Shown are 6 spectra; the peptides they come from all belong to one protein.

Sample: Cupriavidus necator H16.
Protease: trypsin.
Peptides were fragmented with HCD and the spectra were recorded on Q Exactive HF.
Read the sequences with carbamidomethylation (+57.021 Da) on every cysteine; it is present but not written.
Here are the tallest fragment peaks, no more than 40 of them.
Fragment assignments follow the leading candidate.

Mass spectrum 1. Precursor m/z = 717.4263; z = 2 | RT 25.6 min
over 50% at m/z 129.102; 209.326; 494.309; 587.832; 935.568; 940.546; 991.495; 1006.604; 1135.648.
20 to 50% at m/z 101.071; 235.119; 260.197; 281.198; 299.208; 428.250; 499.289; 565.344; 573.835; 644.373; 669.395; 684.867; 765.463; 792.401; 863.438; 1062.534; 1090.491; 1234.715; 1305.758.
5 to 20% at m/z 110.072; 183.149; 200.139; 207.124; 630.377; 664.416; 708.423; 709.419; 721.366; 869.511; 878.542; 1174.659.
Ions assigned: y2 260.197, y4 494.309, y5 565.344, y6 664.416, y7 765.463, y8 878.542, y9 935.568, y10 1006.604, y11 1135.648, y12 1234.715, y13 1305.758, b2 200.139, b3 299.208, b4 428.250, b5 499.289, b7 669.395, b9 869.511, b10 940.546, b12 1174.659, b12^2 587.832, b13^2 644.373, y1-H2O 129.102, b3-H2O 281.198, parent-H2O^2 708.423, PH-CO internal 207.124, PH internal 235.119, imm H 110.072
Top hit: KAVEAGLTVAPHIK (confidence 99%)

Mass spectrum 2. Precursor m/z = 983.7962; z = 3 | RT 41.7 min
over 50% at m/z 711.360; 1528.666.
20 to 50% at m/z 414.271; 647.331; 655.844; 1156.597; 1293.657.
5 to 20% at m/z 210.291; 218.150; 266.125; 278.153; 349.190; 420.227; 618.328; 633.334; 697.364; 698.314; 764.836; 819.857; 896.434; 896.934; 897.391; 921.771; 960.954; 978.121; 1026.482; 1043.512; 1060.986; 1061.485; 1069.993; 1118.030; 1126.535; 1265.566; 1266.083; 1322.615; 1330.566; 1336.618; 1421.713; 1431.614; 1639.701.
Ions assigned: y2 278.153, y3 349.190, y4 420.227, y6 698.314, y12 1330.566, y13 1431.614, y14 1528.666, y14^2 764.836, y16^2 897.391, y21^2 1118.030, y26^3 921.771, b11 1043.512, b12 1156.597, b13 1293.657, b13^2 647.331, b14 1421.713, b14^2 711.360, b18^2 896.434, b19^2 960.954, b20^2 1026.482, b21^2 1069.993, b22^2 1126.535, b26^2 1336.618, y15-NH3 1639.701, y15-H2O^2 819.857, b21-NH3^2 1061.485, parent-NH3^3 978.121, HQ internal 266.125, b18^2 13C 896.934
Top hit: ADGSRVEGGITLHQPTGDEMSIYDAAMK (confidence 99%)

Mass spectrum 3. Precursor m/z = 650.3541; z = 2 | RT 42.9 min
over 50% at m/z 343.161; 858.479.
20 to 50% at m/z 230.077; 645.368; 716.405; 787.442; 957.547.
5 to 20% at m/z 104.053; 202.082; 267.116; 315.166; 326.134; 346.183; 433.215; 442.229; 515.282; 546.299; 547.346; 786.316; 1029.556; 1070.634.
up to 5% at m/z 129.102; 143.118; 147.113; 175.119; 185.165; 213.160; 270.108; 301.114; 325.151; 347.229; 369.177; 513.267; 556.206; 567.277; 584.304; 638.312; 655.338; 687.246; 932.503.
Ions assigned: y1 175.119, y3 346.183, y4 433.215, y5 546.299, y6 645.368, y7 716.405, y8 787.442, y9 858.479, y10 957.547, y11 1070.634, b2 230.077, b3 343.161, b4 442.229, b5 513.267, b6 584.304, b7 655.338, b3-H2O 325.151, b3-NH3 326.134, b6-NH3 567.277, b7-NH3 638.312, a2 202.082, a3 315.166, LV-CO internal 185.165, LV internal 213.160
Top hit: NDLVAAAVLSGNR (confidence 99%)

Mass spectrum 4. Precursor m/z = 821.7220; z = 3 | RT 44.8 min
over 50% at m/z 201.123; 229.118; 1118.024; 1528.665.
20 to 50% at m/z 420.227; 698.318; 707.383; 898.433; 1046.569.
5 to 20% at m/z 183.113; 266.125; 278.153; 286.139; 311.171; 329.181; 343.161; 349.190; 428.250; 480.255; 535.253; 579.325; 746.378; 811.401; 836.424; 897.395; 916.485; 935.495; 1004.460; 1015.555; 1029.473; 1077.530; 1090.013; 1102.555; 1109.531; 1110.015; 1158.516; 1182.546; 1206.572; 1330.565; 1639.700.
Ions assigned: y2 278.153, y3 349.190, y4 420.227, y5 535.253, y6 698.318, y7 811.401, y8 898.433, y9 1029.473, y10 1158.516, y12 1330.565, y14 1528.665, y16^2 897.395, y18^2 1004.460, y21^2 1118.024, y22^2 1182.546, b2 229.118, b3 286.139, b4 343.161, b9 935.495, y15-NH3 1639.700, a2 201.123, HQ internal 266.125, GGIT internal 329.181, TLHQ internal 480.255
Top hit: VEGGITLHQPTGDEMSIYDAAMK (confidence 99%)

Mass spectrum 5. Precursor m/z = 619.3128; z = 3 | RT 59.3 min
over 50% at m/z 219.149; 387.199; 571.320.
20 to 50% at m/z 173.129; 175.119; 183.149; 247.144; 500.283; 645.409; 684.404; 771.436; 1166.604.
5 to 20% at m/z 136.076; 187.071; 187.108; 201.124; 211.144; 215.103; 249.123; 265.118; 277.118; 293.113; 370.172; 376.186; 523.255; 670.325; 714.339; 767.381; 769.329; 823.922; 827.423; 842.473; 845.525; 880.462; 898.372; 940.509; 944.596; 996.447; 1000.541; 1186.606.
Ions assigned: y1 175.119, y3 387.199, y4 500.283, y5 571.320, y6 684.404, y7 771.436, y8 842.473, y10 1000.541, y12 1186.606, b2 247.144, b3 376.186, b4 523.255, b5 670.325, y3-NH3 370.172, b9-H2O 996.447, a2 219.149, SL-CO internal 173.129, LP-CO internal 183.149, GE internal 187.071, SL internal 201.124, LP internal 211.144, EF-CO internal 249.123, EF internal 277.118
Top hit: FVEFFGEGTASLALPDR (confidence 99%)

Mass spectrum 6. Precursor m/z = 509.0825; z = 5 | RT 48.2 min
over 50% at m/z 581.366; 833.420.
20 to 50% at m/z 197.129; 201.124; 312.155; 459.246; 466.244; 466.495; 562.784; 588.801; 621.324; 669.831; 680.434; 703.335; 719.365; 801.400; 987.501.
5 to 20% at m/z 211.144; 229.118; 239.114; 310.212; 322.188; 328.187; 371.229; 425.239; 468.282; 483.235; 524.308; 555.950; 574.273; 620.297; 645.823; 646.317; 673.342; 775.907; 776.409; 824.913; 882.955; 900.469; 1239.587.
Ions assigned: y2 322.188, y3 459.246, y4 574.273, y5 673.342, y6 801.400, y7 900.469, y8 987.501, y9^2 562.784, y10 1239.587, y10^2 620.297, y11^2 669.831, y12^2 719.365, y13^2 775.907, y14^2 833.420, y14^3 555.950, y15^2 882.955, y16^3 621.324, b3 371.229, b4 468.282, b5 581.366, b6 680.434, y14-NH3^2 824.913, VP internal 197.129, DL-CO internal 201.124, PL internal 211.144, DL internal 229.118, PLV internal 310.212, PVD internal 312.155, VDL internal 328.187, PVDL internal 425.239, PVDLV internal 524.308, y13^2 13C 776.409
Top hit: KIEPLVPVDLVVDHSVQVDHFR (confidence 99%)

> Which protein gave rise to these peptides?
Aconitate hydratase (acnA, Q0K8F1).

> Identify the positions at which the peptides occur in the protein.
KIEPLVPVDLVVDHSVQVDHFR (117-138), FVEFFGEGTASLALPDR (281-297), KAVEAGLTVAPHIK (454-467), NDLVAAAVLSGNR (523-535), ADGSRVEGGITLHQPTGDEMSIYDAAMK (737-764), VEGGITLHQPTGDEMSIYDAAMK (742-764).

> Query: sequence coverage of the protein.
94 of the 901 residues, or 10%.